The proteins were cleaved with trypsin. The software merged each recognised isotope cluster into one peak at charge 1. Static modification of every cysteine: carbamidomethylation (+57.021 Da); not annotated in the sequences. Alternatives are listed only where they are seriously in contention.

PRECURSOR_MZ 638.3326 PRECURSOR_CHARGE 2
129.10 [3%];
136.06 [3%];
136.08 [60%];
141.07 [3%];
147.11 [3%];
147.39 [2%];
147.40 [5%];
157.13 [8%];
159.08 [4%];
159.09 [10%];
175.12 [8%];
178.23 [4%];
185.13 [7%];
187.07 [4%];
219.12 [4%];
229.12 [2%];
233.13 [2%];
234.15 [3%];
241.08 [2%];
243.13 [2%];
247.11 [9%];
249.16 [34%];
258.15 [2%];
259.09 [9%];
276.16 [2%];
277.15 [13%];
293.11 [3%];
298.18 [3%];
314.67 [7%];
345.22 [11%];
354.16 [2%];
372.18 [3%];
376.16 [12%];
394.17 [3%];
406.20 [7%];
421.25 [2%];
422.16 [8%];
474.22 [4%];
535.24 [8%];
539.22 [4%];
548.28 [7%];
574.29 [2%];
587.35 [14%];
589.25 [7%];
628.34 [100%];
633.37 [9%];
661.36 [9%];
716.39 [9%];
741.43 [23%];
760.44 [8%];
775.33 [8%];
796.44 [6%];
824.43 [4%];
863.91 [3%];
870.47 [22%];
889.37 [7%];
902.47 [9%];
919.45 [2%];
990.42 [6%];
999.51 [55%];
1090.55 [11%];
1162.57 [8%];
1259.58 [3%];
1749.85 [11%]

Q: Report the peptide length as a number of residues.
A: The peptide has 11 residues.

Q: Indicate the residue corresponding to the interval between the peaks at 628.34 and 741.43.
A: The residue mass of leucine or isoleucine (L/I) is 113.08, which matches the gap of 113.09.

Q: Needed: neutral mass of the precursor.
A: The calculation (m/z − 1.00728) × 2 returns 1274.651 Da.

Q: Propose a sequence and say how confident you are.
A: LYEELPADAVR (very strong, 99%)

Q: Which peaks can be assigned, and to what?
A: 628.34 y6, 136.08 Y immonium, 999.51 y9, 249.16 a2, 741.43 y7, 870.47 y8, 277.15 b2, 345.22 y3, 259.09 internal EE, 175.12 y1, 535.24 b4, 1162.57 y10, 422.16 internal YEE, 406.20 b3, 314.67 y6++, 159.08 internal AD-CO, 187.07 internal AD, 293.11 internal YE, 241.08 internal EE-H2O, 243.13 internal EL

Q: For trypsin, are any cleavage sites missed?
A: No.